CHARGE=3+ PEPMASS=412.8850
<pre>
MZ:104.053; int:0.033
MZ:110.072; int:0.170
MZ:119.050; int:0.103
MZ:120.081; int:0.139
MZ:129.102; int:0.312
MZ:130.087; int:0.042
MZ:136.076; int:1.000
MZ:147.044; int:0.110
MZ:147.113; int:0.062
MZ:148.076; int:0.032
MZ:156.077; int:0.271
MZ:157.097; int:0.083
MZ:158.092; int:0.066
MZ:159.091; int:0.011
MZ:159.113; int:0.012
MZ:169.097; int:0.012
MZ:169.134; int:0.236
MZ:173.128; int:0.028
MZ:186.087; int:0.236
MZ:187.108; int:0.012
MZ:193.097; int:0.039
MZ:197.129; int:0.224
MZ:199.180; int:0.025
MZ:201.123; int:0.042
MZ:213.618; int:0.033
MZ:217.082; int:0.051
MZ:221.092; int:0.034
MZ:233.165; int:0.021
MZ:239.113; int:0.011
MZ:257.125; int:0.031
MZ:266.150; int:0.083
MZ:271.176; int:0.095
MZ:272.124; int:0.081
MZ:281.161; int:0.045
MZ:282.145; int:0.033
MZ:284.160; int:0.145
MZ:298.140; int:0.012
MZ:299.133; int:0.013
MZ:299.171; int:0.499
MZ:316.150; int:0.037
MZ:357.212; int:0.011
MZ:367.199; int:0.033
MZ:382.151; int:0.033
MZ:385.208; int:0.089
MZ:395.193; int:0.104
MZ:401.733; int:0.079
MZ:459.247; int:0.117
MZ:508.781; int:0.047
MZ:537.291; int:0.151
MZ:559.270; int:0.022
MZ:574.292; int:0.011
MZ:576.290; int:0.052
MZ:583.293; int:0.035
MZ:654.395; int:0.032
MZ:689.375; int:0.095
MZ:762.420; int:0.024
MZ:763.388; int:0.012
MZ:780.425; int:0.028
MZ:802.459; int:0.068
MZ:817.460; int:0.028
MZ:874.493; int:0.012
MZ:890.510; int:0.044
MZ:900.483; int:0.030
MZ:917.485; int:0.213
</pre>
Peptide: YGVDLIRYTH
Match probability: 0.99
Also possible: none
Modified residues: none
Mass error: +2.7 ppm
Share of listed intensity explained: 50%
Backbone bonds with an ion: 9 of 9
Species: Mus musculus
Marked peaks: 110.072 [immonium H]; 129.102 [internal GV-CO]; 136.076 [immonium Y]; 156.077 [y1]; 157.097 [internal GV]; 193.097 [a2]; 221.092 [b2]; 239.113 [y2-H2O]; 257.125 [y2]; 272.124 [internal GVD]; 385.208 [internal GVDL]; 401.733 [y6 2+]; 459.247 [y7 2+]; 508.781 [y8 2+]; 537.291 [y9 2+]; 576.290 [y4]; 689.375 [y5]; 802.459 [y6]; 817.460 [b7]; 917.485 [y7]

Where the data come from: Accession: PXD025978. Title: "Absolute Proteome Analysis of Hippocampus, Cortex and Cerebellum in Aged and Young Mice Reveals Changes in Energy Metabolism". Origin (species): Mus musculus. Sample conditions: strain: C57BL/10J; extract: SDS lysate, MED FASP LysC and trypsin digest. Digested with trypsin. Precursors were fragmented using HCD; instrument: Q Exactive HF.